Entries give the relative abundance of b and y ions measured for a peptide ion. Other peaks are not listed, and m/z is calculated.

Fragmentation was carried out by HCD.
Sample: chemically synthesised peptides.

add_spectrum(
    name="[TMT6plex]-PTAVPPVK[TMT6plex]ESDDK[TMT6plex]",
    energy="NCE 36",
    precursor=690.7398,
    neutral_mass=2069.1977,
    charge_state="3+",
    ms2=[
    (736.922,100,"y(9)(2+)"),
    (598.376,64,"b(4)"),
    (499.308,40,"b(3)"),
    (376.276,37,"y(1)"),
    (491.303,20,"y(2)"),
    (1472.836,20,"y(9)"),
    (790.458,17,"b(11)(2+)"),
    (847.972,14,"b(12)(2+)"),
    (688.395,12,"y(8)(2+)"),
    (428.271,10,"b(2)"),
    (693.362,10,"y(4)"),
    (786.456,8,"y(10)(2+)"),
    (822.404,8,"y(5)"),
    (689.429,7,"b(9)(2+)"),
    (624.908,6,"b(8)(2+)"),
    (1375.783,6,"y(8)"),
    (590.335,5,"y(6)(2+)"),
    (821.974,4,"y(11)(2+)"),
    (606.330,3,"y(3)"),
    (1179.662,3,"y(6)"),
    (872.498,2,"y(12)(2+)"),
    (891.550,2,"b(7)")
]
)

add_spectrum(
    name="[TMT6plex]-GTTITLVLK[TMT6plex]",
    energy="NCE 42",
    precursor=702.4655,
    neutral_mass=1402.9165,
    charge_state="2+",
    ms2=[
    (376.276,100,"y(1)"),
    (703.419,73,"b(5)"),
    (489.287,65,"b(3)"),
    (489.360,54,"y(2)"),
    (816.503,46,"b(6)"),
    (602.371,42,"b(4)"),
    (915.571,34,"b(7)"),
    (388.239,32,"b(2)"),
    (588.428,32,"y(3)"),
    (287.192,27,"b(1)"),
    (701.512,17,"y(4)"),
    (1028.655,5,"b(8)"),
    (1016.692,2,"y(7)")
]
)

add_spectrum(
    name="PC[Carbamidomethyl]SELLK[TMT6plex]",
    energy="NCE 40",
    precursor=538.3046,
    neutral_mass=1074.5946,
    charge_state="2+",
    ms2=[
    (376.276,100,"y(1)"),
    (489.360,59,"y(2)"),
    (818.518,35,"y(5)"),
    (258.091,30,"b(2)"),
    (602.444,27,"y(3)"),
    (731.486,14,"y(4)"),
    (978.549,14,"y(6)"),
    (345.123,9,"b(3)"),
    (474.165,8,"b(4)"),
    (366.247,3,"y(4)(2+)")
]
)

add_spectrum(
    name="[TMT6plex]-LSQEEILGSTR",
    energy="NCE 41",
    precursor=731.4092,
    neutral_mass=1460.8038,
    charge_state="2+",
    ms2=[
    (816.430,100,"b(5)"),
    (175.119,70,"y(1)"),
    (687.387,53,"b(4)"),
    (343.254,51,"b(1)"),
    (646.388,31,"y(6)"),
    (558.345,30,"b(3)"),
    (430.286,29,"b(2)"),
    (1119.564,26,"y(10)"),
    (929.514,25,"b(6)"),
    (775.431,23,"y(7)"),
    (420.220,21,"y(4)"),
    (533.304,17,"y(5)"),
    (276.167,15,"y(2)"),
    (363.199,9,"y(3)"),
    (904.473,9,"y(8)"),
    (1032.532,6,"y(9)"),
    (1042.598,6,"b(7)"),
    (1099.620,3,"b(8)"),
    (1186.652,1,"b(9)")
]
)

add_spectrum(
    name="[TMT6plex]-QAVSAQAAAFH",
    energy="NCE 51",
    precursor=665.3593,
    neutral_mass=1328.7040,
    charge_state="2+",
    ms2=[
    (156.077,100,"y(1)"),
    (429.266,55,"b(2)"),
    (358.229,44,"b(1)"),
    (615.366,35,"b(4)"),
    (528.334,34,"b(3)"),
    (686.403,16,"b(5)"),
    (814.462,13,"b(6)"),
    (303.145,7,"y(2)"),
    (885.499,3,"b(7)"),
    (358.180,2,"y(7)(2+)")
]
)

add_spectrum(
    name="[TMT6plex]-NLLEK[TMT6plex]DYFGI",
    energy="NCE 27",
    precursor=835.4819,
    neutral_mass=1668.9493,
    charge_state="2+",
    ms2=[
    (586.358,100,"b(6)(2+)"),
    (741.424,61,"b(8)(2+)"),
    (667.890,35,"b(7)(2+)"),
    (769.935,32,"b(9)(2+)"),
    (344.213,9,"b(1)"),
    (457.297,9,"b(2)"),
    (570.381,9,"b(3)"),
    (699.424,9,"b(4)"),
    (528.845,8,"b(5)(2+)"),
    (971.540,7,"y(6)"),
    (1100.583,7,"y(7)"),
    (1213.667,6,"y(8)"),
    (1326.751,4,"y(9)"),
    (336.192,1,"y(3)")
]
)

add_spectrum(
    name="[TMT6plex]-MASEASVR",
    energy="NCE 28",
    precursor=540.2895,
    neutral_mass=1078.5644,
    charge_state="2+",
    ms2=[
    (432.248,100,"b(2)"),
    (648.322,88,"b(4)"),
    (175.119,86,"y(1)"),
    (719.360,76,"b(5)"),
    (806.392,61,"b(6)"),
    (361.211,37,"b(1)"),
    (519.280,30,"b(3)"),
    (905.460,24,"b(7)"),
    (274.187,10,"y(2)")
]
)

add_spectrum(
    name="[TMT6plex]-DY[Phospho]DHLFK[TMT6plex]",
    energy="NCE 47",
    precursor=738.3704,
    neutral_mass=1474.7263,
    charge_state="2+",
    ms2=[
    (703.254,100,"b(3)"),
    (345.197,63,"b(1)"),
    (376.276,50,"y(1)"),
    (523.344,48,"y(2)"),
    (840.313,28,"b(4)"),
    (588.227,16,"b(2)"),
    (636.428,16,"y(3)"),
    (773.487,12,"y(4)"),
    (953.397,7,"b(5)")
]
)

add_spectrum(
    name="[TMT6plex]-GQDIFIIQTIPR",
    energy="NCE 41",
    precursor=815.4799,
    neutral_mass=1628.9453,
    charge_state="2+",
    ms2=[
    (530.277,100,"b(3)"),
    (790.430,100,"b(5)"),
    (903.514,66,"b(6)"),
    (643.361,52,"b(4)"),
    (272.172,43,"y(2)"),
    (1100.683,36,"y(9)"),
    (175.119,24,"y(1)"),
    (1016.598,21,"b(7)"),
    (287.192,19,"b(1)"),
    (987.599,17,"y(8)"),
    (415.250,13,"b(2)"),
    (727.446,11,"y(6)"),
    (385.256,10,"y(3)"),
    (614.362,9,"y(5)"),
    (840.530,9,"y(7)"),
    (486.303,8,"y(4)"),
    (1144.656,8,"b(8)"),
    (1215.710,7,"y(10)"),
    (1245.704,3,"b(9)"),
    (1343.768,3,"y(11)")
]
)

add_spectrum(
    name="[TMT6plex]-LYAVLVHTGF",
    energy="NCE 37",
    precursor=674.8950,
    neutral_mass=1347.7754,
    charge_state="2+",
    ms2=[
    (789.507,100,"b(5)"),
    (676.423,85,"b(4)"),
    (888.576,52,"b(6)"),
    (577.355,39,"b(3)"),
    (461.214,13,"y(4)"),
    (506.318,12,"b(2)"),
    (343.254,11,"b(1)"),
    (513.321,9,"b(7)(2+)"),
    (563.845,7,"b(8)(2+)"),
    (592.355,5,"b(9)(2+)"),
    (166.086,4,"y(1)"),
    (223.108,3,"y(2)"),
    (324.155,3,"y(3)"),
    (560.283,1,"y(5)")
]
)

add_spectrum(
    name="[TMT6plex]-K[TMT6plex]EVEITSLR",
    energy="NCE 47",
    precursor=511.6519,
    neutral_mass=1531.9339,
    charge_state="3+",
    ms2=[
    (175.119,100,"y(1)"),
    (472.794,77,"b(4)(2+)"),
    (358.739,55,"b(2)(2+)"),
    (408.273,24,"b(3)(2+)"),
    (589.367,17,"y(5)"),
    (476.283,12,"y(4)"),
    (529.337,12,"b(5)(2+)"),
    (288.203,10,"y(2)"),
    (294.218,9,"b(1)(2+)"),
    (718.409,8,"y(6)"),
    (817.478,8,"y(7)"),
    (375.235,7,"y(3)"),
    (587.428,4,"b(1)"),
    (944.582,4,"b(4)"),
    (946.520,4,"y(8)"),
    (579.860,3,"b(6)(2+)")
]
)

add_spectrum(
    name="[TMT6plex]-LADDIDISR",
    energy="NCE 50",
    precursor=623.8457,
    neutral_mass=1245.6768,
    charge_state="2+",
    ms2=[
    (175.119,100,"y(1)"),
    (644.345,68,"b(4)"),
    (375.235,66,"y(3)"),
    (343.254,31,"b(1)"),
    (529.318,28,"b(3)"),
    (262.151,22,"y(2)"),
    (603.346,15,"y(5)"),
    (414.291,13,"b(2)"),
    (872.456,10,"b(6)"),
    (718.373,8,"y(6)"),
    (490.262,4,"y(4)"),
    (757.429,4,"b(5)")
]
)

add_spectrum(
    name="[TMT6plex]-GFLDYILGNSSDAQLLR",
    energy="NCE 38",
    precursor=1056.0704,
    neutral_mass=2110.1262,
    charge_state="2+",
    ms2=[
    (662.371,100,"b(4)"),
    (600.383,74,"y(5)"),
    (434.260,36,"b(2)"),
    (175.119,34,"y(1)"),
    (825.434,34,"b(5)"),
    (938.518,27,"b(6)"),
    (287.192,26,"b(1)"),
    (547.344,18,"b(3)"),
    (1060.538,17,"y(10)"),
    (1449.770,17,"y(13)"),
    (1173.622,16,"y(11)"),
    (1051.603,13,"b(7)"),
    (288.203,6,"y(2)"),
    (1286.706,6,"y(12)"),
    (401.287,5,"y(3)"),
    (529.346,4,"y(4)"),
    (889.474,4,"y(8)"),
    (1108.624,4,"b(8)"),
    (1564.797,4,"y(14)"),
    (715.410,3,"y(6)"),
    (1003.517,3,"y(9)"),
    (1222.667,3,"b(9)"),
    (1511.758,3,"b(12)"),
    (1677.881,2,"y(15)"),
    (1309.699,1,"b(10)"),
    (1582.795,1,"b(13)")
]
)

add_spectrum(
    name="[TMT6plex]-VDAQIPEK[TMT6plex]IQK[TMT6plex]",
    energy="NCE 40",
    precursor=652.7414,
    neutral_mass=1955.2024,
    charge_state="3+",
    ms2=[
    (643.361,100,"b(4)"),
    (444.266,61,"b(2)"),
    (600.889,57,"y(6)(2+)"),
    (756.445,48,"b(5)"),
    (1200.772,46,"y(6)"),
    (515.303,31,"b(3)"),
    (504.334,30,"y(2)"),
    (376.276,25,"y(1)"),
    (329.239,22,"b(1)"),
    (617.418,20,"y(3)"),
    (487.842,18,"y(4)(2+)"),
    (670.403,15,"b(8)(2+)"),
    (756.979,14,"y(9)(2+)"),
    (657.431,9,"y(7)(2+)"),
    (814.493,9,"y(10)(2+)"),
    (982.541,8,"b(7)"),
    (726.945,7,"b(9)(2+)"),
    (974.676,6,"y(4)"),
    (790.974,5,"b(10)(2+)"),
    (1103.719,5,"y(5)"),
    (1313.856,4,"y(7)"),
    (721.461,3,"y(8)(2+)"),
    (552.363,2,"y(5)(2+)"),
    (1627.978,2,"y(10)"),
    (853.498,1,"b(6)"),
    (1339.799,1,"b(8)")
]
)